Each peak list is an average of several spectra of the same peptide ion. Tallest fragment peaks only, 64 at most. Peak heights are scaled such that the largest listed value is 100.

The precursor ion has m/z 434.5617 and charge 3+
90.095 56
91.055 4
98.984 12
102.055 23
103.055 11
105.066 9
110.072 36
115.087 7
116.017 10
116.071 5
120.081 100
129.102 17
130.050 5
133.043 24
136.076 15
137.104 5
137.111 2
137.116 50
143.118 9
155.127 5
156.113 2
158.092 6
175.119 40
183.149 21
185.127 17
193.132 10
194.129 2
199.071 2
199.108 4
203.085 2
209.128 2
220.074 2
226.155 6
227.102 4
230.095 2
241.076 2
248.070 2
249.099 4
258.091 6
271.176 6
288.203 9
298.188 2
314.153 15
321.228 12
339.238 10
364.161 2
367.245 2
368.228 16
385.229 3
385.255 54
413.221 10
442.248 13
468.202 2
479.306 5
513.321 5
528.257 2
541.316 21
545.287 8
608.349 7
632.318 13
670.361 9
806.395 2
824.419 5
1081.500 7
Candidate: KPICVESC(+57.02)PLR
Confidence: 99%
Mods: carbamidomethylation on C8
Molecular formula: C55H96N16O16S2
Calculated mass: 1300.6632 Da
Matched intensity: 41%
Bond coverage: 9 of 10
Protein: Anaerobic dimethyl sulfoxide reductase chain B (dmsB, P18776)
Position in protein: 138-148
Order not shown by the fragments: K1-P2
Fragment ions: {"102.055": "imm E", "105.066": "b(2)-NH3 2+", "133.043": "imm C(cam)", "158.092": "y(1)-NH3", "175.119": "y(1)", "193.132": "y(3) 2+", "209.128": "b(2)-NH3", "226.155": "b(2)", "271.176": "y(2)-NH3", "288.203": "y(2)", "314.153": "internal-PIC", "321.228": "b(3)-H2O", "339.238": "b(3)", "367.245": "y(3)-H2O", "368.228": "y(3)-NH3", "385.255": "y(3)", "413.221": "internal-PICV", "442.248": "b(4)", "513.321": "a(5)", "528.257": "y(4)-NH3", "541.316": "b(5)", "545.287": "y(4)", "632.318": "y(5)", "670.361": "b(6)"}

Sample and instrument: Derived from Escherichia coli. Fragmented using HCD.